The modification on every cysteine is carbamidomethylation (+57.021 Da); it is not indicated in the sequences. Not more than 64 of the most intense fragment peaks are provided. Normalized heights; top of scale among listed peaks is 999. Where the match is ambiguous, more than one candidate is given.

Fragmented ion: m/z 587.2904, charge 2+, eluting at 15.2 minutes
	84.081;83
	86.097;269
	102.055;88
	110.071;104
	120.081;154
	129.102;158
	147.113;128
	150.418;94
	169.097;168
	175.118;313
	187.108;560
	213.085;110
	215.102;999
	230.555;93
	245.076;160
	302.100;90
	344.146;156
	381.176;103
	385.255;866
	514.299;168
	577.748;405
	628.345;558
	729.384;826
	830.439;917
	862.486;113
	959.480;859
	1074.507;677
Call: VDETTNEPIR [firm]
Formula: C48H80N14O20 | Precursor error: -0.9 ppm | Cleavages seen: 8 of 9 | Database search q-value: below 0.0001 | Protein's organism: Nezara viridula | Neutral mass: 1172.566 Da | Order taken from the database: P8-I9
Fragment assignments: 86.097 (L/I immonium); 102.055 (E immonium); 175.118 (y1); 187.108 (a2); 215.102 (b2); 245.076 (DE internal); 344.146 (b3); 385.255 (y3); 514.299 (y4); 628.345 (y5); 729.384 (y6); 830.439 (y7); 959.480 (y8); 1074.507 (y9)

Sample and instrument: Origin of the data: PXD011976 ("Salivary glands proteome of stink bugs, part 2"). Sample species: Nezara viridula. Recorded for this sample: material: salivary glands; sex and stage: mature female; extract: soluble protein extract, trypsin digest. The protein sample was treated with trypsin for digestion. The mass spectrometer used for acquisition was Q Exactive Plus.